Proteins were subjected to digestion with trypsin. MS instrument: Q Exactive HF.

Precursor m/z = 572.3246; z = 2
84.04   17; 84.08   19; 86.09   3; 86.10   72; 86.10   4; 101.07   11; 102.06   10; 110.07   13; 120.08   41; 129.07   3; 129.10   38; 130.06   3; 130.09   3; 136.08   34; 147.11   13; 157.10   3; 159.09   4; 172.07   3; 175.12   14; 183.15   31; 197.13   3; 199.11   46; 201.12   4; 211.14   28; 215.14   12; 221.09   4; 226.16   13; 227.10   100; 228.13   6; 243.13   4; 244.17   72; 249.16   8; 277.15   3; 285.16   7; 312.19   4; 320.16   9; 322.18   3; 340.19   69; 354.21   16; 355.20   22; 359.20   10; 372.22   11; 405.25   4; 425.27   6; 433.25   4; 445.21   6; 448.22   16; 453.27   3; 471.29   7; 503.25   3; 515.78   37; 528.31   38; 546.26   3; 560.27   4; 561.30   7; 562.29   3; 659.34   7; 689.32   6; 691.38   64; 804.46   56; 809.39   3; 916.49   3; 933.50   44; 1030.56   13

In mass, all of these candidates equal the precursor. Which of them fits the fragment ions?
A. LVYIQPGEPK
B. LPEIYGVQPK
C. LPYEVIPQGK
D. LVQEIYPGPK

B: LPEIYGVQPK. b and y ions matched to peaks: 4 for A, 13 for B, 6 for C and 5 for D.

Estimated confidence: 99%
Annotated peaks: 147.11 is y1 | 244.17 is y2 | 372.22 is y3 | 471.29 is y4 | 528.31 is y5 | 691.38 is y6 | 804.46 is y7 | 933.50 is y8 | 1030.56 is y9 | 515.78 is y9++ | 211.14 is b2 | 340.19 is b3 | 453.27 is b4 | 129.10 is y1-H2O | 130.09 is y1-NH3 | 226.16 is y2-H2O | 354.21 is y3-H2O | 355.20 is y3-NH3 | 183.15 is a2 | 312.19 is a3 | 425.27 is a4 | 157.10 is GV internal | 199.11 is PE-CO internal | 215.14 is EI-CO internal | 221.09 is YG internal | 227.10 is PE internal | 228.13 is VQ internal | 243.13 is EI internal | 249.16 is IY-CO internal | 277.15 is IY internal | 285.16 is GVQ internal | 320.16 is YGV internal | 433.25 is IYGV internal | 448.22 is YGVQ internal | 503.25 is PEIY internal | 560.27 is PEIYG internal | 659.34 is PEIYGV internal | 84.04 is immonium E-H2O | 84.08 is immonium K-NH3 | 86.10 is immonium L/I | 101.07 is immonium Q | 102.06 is immonium E | 136.08 is immonium Y